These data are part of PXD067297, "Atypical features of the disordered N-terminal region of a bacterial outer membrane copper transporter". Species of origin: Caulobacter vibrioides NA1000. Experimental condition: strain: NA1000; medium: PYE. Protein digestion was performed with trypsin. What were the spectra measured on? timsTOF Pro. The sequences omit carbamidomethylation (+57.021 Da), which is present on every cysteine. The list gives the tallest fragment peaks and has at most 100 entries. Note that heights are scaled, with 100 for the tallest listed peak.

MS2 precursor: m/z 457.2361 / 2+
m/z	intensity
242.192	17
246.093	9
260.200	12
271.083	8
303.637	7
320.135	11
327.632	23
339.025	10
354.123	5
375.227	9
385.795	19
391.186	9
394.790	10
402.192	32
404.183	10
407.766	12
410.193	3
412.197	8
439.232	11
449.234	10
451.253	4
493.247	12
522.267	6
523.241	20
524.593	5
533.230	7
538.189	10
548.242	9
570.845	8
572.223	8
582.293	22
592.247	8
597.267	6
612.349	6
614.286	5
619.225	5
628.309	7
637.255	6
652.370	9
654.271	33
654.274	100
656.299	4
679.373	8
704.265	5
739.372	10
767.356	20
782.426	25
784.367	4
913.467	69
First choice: MNRHDLK - secure
Calculated mass: 912.4600 Da | Precursor error: -2.5 ppm | Explained intensity: 46% | Cleavages seen: 6 of 6 | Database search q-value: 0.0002 | Taxon: Caulobacter vibrioides | Observed mass: 912.458 Da | Residues whose order the peaks leave open: none
Peak annotations: 260.200 = y2, 375.227 = y3, 782.426 = y6, 246.093 = b2, 402.192 = b3, 654.274 = b5, 767.356 = b6, 637.255 = b5-NH3, 739.372 = a6, 913.467 = precursor, 523.241 = internal-NRHD